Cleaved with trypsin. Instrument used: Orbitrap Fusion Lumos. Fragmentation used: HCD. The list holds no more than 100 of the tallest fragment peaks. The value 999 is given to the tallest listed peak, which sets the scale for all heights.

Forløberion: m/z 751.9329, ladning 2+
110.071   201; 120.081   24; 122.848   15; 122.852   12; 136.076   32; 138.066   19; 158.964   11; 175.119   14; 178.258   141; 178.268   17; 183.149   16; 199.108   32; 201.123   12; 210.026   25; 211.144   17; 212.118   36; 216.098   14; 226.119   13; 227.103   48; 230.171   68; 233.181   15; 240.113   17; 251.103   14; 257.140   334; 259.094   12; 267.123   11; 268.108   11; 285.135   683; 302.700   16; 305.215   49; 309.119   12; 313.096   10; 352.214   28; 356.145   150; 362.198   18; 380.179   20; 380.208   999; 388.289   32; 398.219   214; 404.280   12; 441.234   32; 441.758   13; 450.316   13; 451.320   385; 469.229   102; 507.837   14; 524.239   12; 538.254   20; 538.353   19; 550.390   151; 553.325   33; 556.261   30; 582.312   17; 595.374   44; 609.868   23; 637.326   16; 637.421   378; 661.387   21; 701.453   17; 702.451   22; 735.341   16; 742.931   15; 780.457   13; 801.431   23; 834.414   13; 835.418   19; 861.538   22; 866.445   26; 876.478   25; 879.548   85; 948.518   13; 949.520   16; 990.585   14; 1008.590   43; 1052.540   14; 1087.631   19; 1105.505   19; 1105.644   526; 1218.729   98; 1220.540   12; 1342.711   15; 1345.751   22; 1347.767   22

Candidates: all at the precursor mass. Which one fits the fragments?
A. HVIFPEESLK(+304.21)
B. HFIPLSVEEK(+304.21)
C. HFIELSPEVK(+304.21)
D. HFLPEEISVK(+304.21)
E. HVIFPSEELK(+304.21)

HFLPEEISVK(+304.21), listed as D. b and y ions matched in the spectrum: 3 for A, 9 for B, 9 for C, 13 for D and 2 for E.

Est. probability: 99%
Peak identities: 110.071 imm H, 120.081 imm F, 183.149 int LP-CO, 199.108 int PE-CO, 201.123 int IS, 211.144 int LP, 227.103 int PE, 257.140 a2, 259.094 int EE, 267.123 b2-H2O, 285.135 b2, 305.215 whole tag, 356.145 int PEE, 380.208 b3-H2O, 398.219 b3, 451.320 y1, 469.229 int LPEE, 550.390 y2, 553.325 y7^2, 556.261 int PEEIS, 609.868 y8^2, 637.421 y3, 735.341 b6-H2O, 742.931 parent-H2O^2, 861.538 y5-H2O, 866.445 b7, 879.548 y5, 990.585 y6-H2O, 1008.590 y6, 1052.540 b9, 1087.631 y7-H2O, 1105.644 y7, 1218.729 y8